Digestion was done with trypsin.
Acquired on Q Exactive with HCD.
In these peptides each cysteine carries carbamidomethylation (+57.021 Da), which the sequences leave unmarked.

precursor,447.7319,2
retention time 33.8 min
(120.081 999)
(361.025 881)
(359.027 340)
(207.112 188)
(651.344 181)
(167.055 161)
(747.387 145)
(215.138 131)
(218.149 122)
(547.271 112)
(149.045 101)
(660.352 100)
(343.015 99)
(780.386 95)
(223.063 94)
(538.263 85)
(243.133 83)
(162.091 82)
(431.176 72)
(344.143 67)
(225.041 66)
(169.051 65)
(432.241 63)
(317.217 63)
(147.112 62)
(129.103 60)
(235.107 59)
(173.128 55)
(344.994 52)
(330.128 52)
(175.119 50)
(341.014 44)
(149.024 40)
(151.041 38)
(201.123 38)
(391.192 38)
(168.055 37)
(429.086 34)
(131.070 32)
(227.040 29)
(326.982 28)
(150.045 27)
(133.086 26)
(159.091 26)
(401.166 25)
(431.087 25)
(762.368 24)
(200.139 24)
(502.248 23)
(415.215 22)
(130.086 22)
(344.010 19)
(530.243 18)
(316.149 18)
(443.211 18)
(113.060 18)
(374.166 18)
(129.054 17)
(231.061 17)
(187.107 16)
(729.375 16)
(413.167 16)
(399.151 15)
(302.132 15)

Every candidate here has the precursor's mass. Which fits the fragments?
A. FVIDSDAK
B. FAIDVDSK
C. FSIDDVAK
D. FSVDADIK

Answer: C
A count of matched b and y ions gives 3 for A, 2 for B, 8 for C and 4 for D.

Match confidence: 0.99
Ion assignments: 147.112: y1; 218.149: y2; 317.217: y3; 432.241: y4; 547.271: y5; 660.352: y6; 747.387: y7; 235.107: b2; 129.103: y1-H2O; 130.086: y1-NH3; 200.139: y2-H2O; 201.123: y2-NH3; 415.215: y4-NH3; 530.243: y5-NH3; 729.375: y7-H2O; 207.112: a2; 316.149: SID internal; 330.128: DDV internal; 344.143: IDD internal; 401.166: DDVA internal; 431.176: SIDD internal; 443.211: IDDV internal; 120.081: imm. F